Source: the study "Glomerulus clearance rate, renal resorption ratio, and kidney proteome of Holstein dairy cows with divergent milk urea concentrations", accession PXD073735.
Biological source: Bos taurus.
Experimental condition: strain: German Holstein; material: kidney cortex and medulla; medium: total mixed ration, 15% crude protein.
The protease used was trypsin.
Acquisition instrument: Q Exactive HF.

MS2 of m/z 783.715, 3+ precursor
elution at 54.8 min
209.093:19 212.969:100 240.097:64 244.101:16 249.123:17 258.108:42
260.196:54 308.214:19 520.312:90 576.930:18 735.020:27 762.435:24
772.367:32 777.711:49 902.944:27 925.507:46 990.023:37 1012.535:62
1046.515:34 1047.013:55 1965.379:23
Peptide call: EQWTKYEEDKSYLEPYLK (confidence 90%)
PTMs: none; Chemical formula: C109H157N23O35; Theoretical neutral mass: 2348.1212 Da; Cleavages seen: 7 of 17; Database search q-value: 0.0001; Neutral mass: 2348.123 Da; Order not shown by the fragments: E1-Q2, W3-T4, K5-K10, L13-E14, P15-Y16, L17-K18
Marked peaks: 240.10: b2-H2O+, 258.11: b2+, 260.20: y2+, 520.31: y4+, 762.44: y6+, 777.71: precursor-H2O+++, 902.94: y14++, 925.51: y7+, 1012.54: y8+, 1046.52: y16++, 1047.01: y16++ isotope